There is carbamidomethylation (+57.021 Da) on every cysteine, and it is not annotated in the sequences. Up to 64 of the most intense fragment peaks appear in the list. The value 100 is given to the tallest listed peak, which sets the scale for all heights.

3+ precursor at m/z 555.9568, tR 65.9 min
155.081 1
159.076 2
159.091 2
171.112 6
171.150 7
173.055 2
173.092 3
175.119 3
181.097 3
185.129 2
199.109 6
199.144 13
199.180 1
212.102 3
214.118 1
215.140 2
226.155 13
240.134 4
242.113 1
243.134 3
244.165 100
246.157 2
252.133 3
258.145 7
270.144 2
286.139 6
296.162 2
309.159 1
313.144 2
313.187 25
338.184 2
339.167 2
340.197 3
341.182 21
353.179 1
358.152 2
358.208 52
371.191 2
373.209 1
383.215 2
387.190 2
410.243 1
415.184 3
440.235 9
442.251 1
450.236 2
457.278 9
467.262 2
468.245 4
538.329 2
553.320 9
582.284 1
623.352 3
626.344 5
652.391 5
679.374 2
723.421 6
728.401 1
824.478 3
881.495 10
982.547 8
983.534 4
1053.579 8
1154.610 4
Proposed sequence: N(deam)GLEPTATGTAVLGHAR (very strong, 98%)
Elemental formula: C70H116N22O25; Monoisotopic mass: 1664.8482 Da; Share of listed intensity explained: 23%; Bond coverage: 15 of 16; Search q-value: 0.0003
Marked peaks:
  173.055 b2
  175.119 y1
  246.157 y2
  252.133 internal PTA-H2O
  258.145 a3
  270.144 internal PTA
  286.139 b3
  371.191 internal PTAT
  383.215 y3
  387.190 a4
  415.184 b4
  440.235 y4
  553.320 y5
  626.344 y13^2+
  652.391 y6
  723.421 y7
  824.478 y8
  881.495 y9
  982.547 y10
  1053.579 y11
  1154.610 y12

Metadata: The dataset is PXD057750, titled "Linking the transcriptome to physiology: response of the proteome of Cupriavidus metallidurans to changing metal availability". The sample was taken from Cupriavidus metallidurans CH34. Protease for the digest: trypsin. Mass spectrometer Orbitrap Exploris 480, fragmentation HCD.